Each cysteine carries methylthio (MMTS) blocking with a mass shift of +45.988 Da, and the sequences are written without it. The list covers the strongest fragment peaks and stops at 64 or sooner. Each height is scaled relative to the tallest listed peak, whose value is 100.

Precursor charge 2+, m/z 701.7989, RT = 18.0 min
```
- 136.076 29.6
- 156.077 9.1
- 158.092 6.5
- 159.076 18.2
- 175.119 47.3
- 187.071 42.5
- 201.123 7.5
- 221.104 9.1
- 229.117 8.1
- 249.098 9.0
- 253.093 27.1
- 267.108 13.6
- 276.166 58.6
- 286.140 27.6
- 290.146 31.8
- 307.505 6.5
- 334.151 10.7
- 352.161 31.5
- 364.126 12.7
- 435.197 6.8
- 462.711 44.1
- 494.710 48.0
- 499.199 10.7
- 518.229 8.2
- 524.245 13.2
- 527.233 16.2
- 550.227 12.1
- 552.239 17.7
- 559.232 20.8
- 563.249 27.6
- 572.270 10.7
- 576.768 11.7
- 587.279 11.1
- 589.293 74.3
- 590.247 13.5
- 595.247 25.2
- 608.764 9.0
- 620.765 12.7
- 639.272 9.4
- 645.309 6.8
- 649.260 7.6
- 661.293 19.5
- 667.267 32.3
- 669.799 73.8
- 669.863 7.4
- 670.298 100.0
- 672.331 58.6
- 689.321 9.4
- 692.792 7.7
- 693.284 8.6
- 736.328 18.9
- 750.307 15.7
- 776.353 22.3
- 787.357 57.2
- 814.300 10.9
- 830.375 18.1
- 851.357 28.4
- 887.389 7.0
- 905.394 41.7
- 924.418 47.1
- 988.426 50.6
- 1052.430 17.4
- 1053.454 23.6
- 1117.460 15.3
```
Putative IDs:
#1 GEVEHDM(ox)PSETR (confidence 0.99)
Elemental formula: C55H87N17O24S | Theoretical neutral mass: 1401.5831 Da | Share of listed intensity explained: 66% | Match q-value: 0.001
Interpreted peaks: 175.12 = y1 | 276.17 = y2 | 589.29 = y5 | 736.33 = y6 | 851.36 = y7 | 494.71 = y8++ | 1117.46 = y9 | 559.23 = y9++ | 608.76 = y10++ | 187.07 = b2 | 286.14 = b3 | 552.24 = b5 | 667.27 = b6 | 814.30 = b7 | 158.09 = y1-NH3 | 572.27 = y5-NH3 | 672.33 = y6-CH4SO | 787.36 = y7-CH4SO | 924.42 = y8-CH4SO | 462.71 = y8-CH4SO++ | 1053.45 = y9-CH4SO | 527.23 = y9-CH4SO++ | 550.23 = y9-H2O++ | 576.77 = y10-CH4SO++ | 649.26 = b6-H2O | 750.31 = b7-CH4SO | 159.08 = a2 | 524.25 = a5 | 639.27 = a6 | 669.80 = precursor-CH4SO++ | 692.79 = precursor-H2O++ | 693.28 = precursor-NH3++ | 670.30 = precursor-CH4SO++ 13C

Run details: This sample is of Marchantia polymorpha origin. Enzyme: trypsin. Tandem mass spectra were obtained on Orbitrap Exploris 480 by means of HCD fragmentation.